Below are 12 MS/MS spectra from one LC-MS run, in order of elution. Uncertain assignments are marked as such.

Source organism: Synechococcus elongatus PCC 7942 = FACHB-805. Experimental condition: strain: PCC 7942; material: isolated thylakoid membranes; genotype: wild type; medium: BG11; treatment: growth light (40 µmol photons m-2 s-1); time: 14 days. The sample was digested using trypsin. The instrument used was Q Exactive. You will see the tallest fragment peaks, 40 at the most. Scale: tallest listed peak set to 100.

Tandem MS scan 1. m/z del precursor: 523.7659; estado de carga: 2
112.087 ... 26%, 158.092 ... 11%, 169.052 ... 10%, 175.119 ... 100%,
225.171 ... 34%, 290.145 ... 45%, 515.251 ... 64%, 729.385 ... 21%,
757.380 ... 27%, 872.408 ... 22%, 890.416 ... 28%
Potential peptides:
  RIQETEDR: 0.80
Precursor neutral mass: 1045.517 Da
Identified fragments: 175.119: y1 | 515.251: p-17(2+) | 290.145: y2 | 890.416: y7 | 757.380: b6 | 112.087: imm R-17 | 872.408: b7 | 729.385: a6 | 158.092: y1-17

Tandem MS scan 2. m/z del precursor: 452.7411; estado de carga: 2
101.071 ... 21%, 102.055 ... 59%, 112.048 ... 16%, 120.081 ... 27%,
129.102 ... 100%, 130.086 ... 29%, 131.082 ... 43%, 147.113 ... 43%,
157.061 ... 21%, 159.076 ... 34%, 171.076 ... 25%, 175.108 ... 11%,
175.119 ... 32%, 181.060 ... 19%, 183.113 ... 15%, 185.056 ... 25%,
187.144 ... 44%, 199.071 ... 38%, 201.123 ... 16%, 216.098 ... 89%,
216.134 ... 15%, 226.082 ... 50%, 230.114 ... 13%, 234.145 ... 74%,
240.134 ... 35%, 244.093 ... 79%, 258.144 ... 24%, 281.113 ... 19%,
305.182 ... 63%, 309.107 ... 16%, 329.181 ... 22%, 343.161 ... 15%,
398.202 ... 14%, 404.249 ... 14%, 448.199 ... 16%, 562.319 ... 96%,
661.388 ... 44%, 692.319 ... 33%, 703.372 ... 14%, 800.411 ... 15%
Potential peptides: no peptide assigned
Precursor neutral mass: 903.468 Da

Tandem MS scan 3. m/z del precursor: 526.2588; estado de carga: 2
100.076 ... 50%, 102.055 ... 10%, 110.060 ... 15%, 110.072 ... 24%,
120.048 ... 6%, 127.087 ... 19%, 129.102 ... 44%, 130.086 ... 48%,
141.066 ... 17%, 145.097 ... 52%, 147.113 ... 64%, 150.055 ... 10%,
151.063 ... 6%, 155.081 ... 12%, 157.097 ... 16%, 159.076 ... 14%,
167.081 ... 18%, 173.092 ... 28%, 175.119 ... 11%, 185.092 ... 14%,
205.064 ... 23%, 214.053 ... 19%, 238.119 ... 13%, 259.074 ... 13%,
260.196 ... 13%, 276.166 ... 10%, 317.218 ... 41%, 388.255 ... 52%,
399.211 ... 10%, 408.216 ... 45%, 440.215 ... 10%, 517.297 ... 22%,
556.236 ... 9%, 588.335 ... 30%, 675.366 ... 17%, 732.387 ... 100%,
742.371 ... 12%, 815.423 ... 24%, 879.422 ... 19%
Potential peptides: not identified
Precursor neutral mass: 1050.503 Da

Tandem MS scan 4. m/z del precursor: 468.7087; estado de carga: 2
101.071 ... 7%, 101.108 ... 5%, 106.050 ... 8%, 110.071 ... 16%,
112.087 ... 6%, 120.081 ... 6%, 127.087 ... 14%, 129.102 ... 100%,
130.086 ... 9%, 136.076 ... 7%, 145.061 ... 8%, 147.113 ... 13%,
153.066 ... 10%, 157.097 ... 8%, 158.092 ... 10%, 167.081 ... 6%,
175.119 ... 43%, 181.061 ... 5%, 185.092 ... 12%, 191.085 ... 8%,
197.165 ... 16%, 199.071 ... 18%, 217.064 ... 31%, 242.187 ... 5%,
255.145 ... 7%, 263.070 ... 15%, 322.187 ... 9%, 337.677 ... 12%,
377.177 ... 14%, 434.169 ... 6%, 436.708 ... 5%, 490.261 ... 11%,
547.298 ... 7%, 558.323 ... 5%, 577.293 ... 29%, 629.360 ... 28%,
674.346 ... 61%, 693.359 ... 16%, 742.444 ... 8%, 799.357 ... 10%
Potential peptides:
  M[Oxidation]DPSLSDR: 0.95
Molecular formula: C36H61N11O16S
Calculated mass: 935.4018 Da
Intensity explained: 37%
Protein's organism: Synechococcus elongatus
Precursor neutral mass: 935.403 Da
Identified fragments: 674.346: y6 | 175.119: y1 | 577.293: y5 | 199.071: b2-64 | 263.070: b2 | 377.177: y3 | 337.677: y6(2+) | 490.261: y4 | 158.092: y1-17 | 112.087: imm R-17 | 436.708: p-64(2+)

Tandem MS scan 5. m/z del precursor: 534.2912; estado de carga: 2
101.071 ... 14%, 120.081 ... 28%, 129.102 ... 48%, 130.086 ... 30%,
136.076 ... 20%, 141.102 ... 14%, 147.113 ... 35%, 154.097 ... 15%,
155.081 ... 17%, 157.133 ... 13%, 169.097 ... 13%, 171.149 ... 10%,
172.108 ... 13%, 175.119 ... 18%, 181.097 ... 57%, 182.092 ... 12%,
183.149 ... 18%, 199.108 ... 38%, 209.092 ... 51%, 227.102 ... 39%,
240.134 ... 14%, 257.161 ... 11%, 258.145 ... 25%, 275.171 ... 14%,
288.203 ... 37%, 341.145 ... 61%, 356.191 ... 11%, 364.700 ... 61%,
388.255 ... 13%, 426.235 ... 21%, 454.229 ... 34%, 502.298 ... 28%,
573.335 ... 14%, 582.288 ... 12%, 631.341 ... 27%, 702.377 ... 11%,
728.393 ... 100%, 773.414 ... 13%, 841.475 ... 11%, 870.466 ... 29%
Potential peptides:
  EPLPENLQK: 0.99
Molecular formula: C47H78N12O16
Calculated mass: 1066.5659 Da
Intensity explained: 63%
Protein's organism: Synechococcus elongatus
Precursor neutral mass: 1066.568 Da
Identified fragments: 728.393: y6 | 341.145: internal PEN | 364.700: y6(2+) | 209.092: b2-18 | 129.102: y1-18 | 227.102: b2 | 199.108: a2 | 147.113: y1 | 454.229: internal LPEN | 130.086: y1-17 | 502.298: y4 | 631.341: y5 | 258.145: y2-17 | 101.071: imm Q | 275.171: y2 | 388.255: y3 | 582.288: internal PENLQ | 356.191: y6-17(2+) | 841.475: y7 | 257.161: y2-18

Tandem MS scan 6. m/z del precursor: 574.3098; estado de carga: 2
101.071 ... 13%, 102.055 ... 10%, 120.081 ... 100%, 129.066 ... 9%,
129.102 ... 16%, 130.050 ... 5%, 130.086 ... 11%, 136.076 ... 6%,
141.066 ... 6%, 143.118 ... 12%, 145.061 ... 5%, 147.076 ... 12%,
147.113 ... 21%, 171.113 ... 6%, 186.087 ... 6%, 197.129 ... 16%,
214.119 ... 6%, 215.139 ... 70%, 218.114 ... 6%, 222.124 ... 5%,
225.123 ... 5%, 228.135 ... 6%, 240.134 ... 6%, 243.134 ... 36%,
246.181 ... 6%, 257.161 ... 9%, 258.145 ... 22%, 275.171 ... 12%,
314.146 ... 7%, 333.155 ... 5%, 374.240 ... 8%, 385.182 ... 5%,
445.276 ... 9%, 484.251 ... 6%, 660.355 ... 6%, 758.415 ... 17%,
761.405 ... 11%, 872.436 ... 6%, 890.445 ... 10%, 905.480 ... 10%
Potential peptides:
  ELFGQQAVQK: 0.98
Molecular formula: C51H82N14O16
Calculated mass: 1146.6033 Da
Intensity explained: 77%
Protein's organism: Synechococcus elongatus
Precursor neutral mass: 1146.605 Da
Identified fragments: 120.081: imm F | 215.139: a2 | 243.134: b2 | 258.145: y2-17 | 147.113: y1 | 758.415: y7 | 129.102: y1-18 | 101.071: imm Q | 275.171: y2 | 143.118: internal AV-28 | 130.086: y1-17 | 102.055: a1 | 905.480: y8 | 257.161: y2-18 | 445.276: y4 | 374.240: y3 | 314.146: internal GQQ | 186.087: internal GQ | 171.113: internal AV | 228.135: internal VQ | 385.182: internal GQQA | 225.123: b2-18 | 333.155: internal FGQ

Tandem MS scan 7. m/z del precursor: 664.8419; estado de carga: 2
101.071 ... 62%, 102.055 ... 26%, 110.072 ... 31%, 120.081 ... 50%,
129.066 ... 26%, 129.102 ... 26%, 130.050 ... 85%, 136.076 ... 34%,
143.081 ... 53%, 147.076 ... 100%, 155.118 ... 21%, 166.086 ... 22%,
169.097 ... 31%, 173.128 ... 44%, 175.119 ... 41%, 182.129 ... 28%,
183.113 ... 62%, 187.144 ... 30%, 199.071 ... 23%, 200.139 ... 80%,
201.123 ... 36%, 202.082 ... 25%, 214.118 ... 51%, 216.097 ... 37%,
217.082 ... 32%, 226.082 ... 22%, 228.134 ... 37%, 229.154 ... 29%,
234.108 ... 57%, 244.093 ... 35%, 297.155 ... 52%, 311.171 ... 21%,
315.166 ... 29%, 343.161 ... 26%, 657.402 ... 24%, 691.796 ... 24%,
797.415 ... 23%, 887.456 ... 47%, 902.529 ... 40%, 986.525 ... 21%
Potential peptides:
  VNEVDDLLQQR: 0.80
Precursor neutral mass: 1327.669 Da
Identified fragments: 101.071: imm Q | 214.118: b2 | 887.456: y7 | 175.119: y1 | 315.166: a3 | 343.161: b3 | 102.055: imm E | 657.402: y5 | 986.525: y8

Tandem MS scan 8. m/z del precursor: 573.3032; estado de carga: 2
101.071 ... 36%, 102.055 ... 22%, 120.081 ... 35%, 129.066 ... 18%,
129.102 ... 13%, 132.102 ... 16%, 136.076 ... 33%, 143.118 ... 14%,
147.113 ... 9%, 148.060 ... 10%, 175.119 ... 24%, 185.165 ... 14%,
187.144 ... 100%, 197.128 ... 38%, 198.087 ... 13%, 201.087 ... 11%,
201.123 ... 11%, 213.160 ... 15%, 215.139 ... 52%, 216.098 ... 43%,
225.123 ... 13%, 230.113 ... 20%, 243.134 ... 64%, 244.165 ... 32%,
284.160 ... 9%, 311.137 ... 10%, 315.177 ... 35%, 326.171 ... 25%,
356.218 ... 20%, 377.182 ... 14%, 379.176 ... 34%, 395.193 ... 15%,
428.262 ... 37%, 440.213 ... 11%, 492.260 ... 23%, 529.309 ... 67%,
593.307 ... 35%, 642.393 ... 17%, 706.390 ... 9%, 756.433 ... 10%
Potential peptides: unassigned
Precursor neutral mass: 1144.592 Da

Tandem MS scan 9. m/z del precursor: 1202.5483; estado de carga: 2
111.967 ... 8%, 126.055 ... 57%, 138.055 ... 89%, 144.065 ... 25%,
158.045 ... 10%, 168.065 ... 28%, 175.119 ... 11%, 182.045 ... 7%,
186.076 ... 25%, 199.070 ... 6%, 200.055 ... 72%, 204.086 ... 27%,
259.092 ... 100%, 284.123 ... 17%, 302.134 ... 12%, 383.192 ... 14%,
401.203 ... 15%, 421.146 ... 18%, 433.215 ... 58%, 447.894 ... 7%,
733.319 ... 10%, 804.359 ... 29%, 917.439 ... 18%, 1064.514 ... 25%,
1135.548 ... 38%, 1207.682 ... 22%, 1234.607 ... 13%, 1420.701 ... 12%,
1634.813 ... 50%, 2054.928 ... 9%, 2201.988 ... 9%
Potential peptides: unidentified
Precursor neutral mass: 2403.082 Da

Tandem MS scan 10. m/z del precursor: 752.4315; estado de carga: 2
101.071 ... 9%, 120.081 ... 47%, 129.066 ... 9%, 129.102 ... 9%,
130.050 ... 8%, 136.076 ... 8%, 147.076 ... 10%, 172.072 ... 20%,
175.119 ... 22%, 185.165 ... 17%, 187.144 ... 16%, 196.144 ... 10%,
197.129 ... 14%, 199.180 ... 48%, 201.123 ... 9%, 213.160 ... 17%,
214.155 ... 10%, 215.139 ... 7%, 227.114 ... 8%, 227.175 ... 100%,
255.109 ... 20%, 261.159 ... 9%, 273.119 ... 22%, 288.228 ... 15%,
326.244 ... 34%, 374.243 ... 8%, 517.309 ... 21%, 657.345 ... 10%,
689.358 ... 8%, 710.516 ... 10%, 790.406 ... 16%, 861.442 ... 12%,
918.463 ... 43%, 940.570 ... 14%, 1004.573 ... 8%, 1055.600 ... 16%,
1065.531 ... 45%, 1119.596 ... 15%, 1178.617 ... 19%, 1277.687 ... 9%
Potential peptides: unknown
Precursor neutral mass: 1502.848 Da

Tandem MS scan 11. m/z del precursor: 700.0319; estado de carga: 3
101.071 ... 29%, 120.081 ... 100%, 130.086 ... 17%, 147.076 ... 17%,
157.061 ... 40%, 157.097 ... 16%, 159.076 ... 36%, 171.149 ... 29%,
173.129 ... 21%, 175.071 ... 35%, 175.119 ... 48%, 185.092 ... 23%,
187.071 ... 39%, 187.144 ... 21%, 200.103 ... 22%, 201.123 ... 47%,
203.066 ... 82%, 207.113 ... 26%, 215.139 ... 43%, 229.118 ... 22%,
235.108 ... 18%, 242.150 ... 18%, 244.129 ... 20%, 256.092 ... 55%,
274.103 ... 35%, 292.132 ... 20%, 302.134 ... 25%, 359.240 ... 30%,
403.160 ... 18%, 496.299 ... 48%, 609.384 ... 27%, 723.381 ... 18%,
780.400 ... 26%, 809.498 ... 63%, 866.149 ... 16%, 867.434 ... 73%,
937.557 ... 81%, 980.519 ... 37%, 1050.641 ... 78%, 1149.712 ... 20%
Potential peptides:
  SDVTTSDENVIQSLIHAIR: 0.99
Molecular formula: C88H148N26O33
Calculated mass: 2097.0702 Da
Intensity explained: 39%
Precursor neutral mass: 2097.074 Da
Identified fragments: 203.066: b2 | 937.557: y8 | 1050.641: y9 | 809.498: y7 | 175.119: y1 | 496.299: y4 | 175.071: a2 | 359.240: y3 | 101.071: imm Q | 609.384: y5 | 302.134: b3 | 1149.712: y10

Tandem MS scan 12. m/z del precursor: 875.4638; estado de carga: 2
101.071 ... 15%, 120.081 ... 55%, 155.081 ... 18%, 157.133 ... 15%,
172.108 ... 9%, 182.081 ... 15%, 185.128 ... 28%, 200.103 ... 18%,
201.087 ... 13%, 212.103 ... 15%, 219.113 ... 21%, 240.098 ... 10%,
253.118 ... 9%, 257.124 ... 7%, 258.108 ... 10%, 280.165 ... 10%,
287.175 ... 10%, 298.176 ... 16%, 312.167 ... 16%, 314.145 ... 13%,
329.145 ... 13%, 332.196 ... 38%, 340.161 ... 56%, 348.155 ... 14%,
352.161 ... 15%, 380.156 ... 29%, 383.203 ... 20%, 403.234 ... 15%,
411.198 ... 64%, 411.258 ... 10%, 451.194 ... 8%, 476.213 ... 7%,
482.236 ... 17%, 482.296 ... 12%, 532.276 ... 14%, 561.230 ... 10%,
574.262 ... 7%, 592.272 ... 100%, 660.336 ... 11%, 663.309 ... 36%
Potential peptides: no reliable match
Precursor neutral mass: 1748.913 Da